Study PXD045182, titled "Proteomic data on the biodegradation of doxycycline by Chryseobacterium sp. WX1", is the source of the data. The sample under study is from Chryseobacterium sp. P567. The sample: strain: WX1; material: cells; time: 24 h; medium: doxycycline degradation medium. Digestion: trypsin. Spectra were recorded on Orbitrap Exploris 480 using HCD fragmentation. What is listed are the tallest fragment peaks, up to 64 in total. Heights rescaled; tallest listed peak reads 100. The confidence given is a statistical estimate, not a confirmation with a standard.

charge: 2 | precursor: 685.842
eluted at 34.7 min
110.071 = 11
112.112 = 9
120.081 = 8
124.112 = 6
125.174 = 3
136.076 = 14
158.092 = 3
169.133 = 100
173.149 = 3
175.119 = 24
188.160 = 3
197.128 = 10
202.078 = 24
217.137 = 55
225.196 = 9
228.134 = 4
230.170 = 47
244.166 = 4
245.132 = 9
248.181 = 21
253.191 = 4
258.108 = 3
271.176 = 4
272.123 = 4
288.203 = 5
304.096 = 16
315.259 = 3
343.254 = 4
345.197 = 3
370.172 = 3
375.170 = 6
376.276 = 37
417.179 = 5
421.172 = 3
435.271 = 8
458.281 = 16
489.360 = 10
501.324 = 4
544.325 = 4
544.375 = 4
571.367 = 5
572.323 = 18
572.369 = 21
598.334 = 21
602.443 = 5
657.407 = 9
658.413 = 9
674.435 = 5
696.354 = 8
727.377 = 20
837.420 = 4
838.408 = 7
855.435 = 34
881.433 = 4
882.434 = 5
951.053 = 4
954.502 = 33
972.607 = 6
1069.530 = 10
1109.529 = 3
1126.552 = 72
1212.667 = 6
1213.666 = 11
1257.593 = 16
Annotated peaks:
m/z 175.119: y1
m/z 288.203: y2
m/z 435.271: y3
m/z 598.334: y4
m/z 727.377: y5
m/z 855.435: y6
m/z 954.502: y7
m/z 1069.530: y8
m/z 1126.552: y9
m/z 1257.593: y10
m/z 245.132: b2
m/z 417.179: b4
m/z 158.092: y1-NH3
m/z 271.176: y2-NH3
m/z 837.420: y6-H2O
m/z 838.408: y6-NH3
m/z 1109.529: y9-NH3
m/z 217.137: a2
m/z 228.134: int(VQ)
m/z 258.108: int(QE)
m/z 272.123: int(GDV)
m/z 304.096: int(MGD)
m/z 421.172: int(QEY)
m/z 120.081: F immonium
m/z 136.076: Y immonium
Top candidate: LMGDVQEYFIR
Assignment confidence: 0.99
Mods: none
Elemental formula: C62H95N15O18S
Bonds covered: 10 of 10
Protein: Fused isobutyryl-CoA mutase (icmF, A0A411DI16)
Protein positions: 777-787
Precursor neutral mass: 1369.669 Da
Order not shown by the fragments: none